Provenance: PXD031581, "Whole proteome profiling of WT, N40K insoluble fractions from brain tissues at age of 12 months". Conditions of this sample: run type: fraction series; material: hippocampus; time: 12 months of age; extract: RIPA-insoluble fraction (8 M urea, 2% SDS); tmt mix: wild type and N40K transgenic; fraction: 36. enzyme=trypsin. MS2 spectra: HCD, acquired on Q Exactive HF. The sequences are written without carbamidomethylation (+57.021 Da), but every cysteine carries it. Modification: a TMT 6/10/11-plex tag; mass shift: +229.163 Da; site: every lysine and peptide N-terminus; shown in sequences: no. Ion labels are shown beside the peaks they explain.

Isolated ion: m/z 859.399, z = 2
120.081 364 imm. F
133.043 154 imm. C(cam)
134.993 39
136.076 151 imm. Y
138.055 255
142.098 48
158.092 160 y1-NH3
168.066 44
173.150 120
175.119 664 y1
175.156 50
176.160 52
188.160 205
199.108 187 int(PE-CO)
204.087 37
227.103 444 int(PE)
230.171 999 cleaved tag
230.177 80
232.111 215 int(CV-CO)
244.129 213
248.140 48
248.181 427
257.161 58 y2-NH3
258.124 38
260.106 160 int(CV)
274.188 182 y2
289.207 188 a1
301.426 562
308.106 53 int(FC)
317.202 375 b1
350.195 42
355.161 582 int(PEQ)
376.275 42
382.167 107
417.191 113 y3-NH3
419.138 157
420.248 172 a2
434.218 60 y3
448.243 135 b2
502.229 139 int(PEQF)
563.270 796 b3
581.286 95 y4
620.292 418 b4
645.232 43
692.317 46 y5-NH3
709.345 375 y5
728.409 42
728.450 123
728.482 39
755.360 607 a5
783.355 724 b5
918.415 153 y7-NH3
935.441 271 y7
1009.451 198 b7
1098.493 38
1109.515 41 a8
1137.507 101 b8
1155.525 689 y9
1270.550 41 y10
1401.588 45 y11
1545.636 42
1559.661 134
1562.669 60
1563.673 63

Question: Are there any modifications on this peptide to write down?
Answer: No, nothing to report.

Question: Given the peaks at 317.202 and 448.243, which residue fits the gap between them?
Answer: For a gap of 131.041, the match is methionine (M), with residue mass 131.040.

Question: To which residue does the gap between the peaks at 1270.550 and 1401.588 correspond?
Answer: A gap of 131.038 fits methionine (M), residue mass 131.040.

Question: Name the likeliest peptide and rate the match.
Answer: SMDGYPEQFCVR
Probability correct: 0.99
Alternative assignments: none close

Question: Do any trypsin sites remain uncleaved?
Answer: Zero.

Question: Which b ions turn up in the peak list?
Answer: b1, b2, b3, b4, b5, b7 and b8.